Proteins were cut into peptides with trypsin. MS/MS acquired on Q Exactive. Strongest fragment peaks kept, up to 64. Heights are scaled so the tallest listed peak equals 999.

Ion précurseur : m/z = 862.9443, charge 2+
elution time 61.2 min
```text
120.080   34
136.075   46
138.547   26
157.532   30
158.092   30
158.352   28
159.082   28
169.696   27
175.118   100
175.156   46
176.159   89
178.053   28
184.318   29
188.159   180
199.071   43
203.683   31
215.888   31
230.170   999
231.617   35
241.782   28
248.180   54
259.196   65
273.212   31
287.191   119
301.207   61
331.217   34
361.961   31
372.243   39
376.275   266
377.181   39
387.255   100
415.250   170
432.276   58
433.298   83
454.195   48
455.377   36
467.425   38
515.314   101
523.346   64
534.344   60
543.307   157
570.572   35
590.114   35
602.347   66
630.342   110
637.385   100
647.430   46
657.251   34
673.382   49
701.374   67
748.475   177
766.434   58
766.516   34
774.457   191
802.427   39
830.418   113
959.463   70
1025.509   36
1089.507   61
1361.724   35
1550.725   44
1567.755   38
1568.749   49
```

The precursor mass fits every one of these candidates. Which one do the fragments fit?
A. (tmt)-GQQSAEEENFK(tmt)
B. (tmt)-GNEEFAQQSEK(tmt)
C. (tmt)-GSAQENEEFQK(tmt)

The answer is A. Matching the b and y ions to the spectrum gives 11 for A, 2 for B and 2 for C.

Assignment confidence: secure, 99%
Peaks accounted for:
ion	m/z
imm(F)	120.080
cleaved tag	230.170
a1	259.196
b1	287.191
y1	376.275
a2	387.255
b2	415.250
a3	515.314
y2	523.346
b3	543.307
a4	602.347
b4	630.342
y3	637.385
a5	673.382
b5	701.374
y4	766.434
a6	802.427
b6	830.418
b7	959.463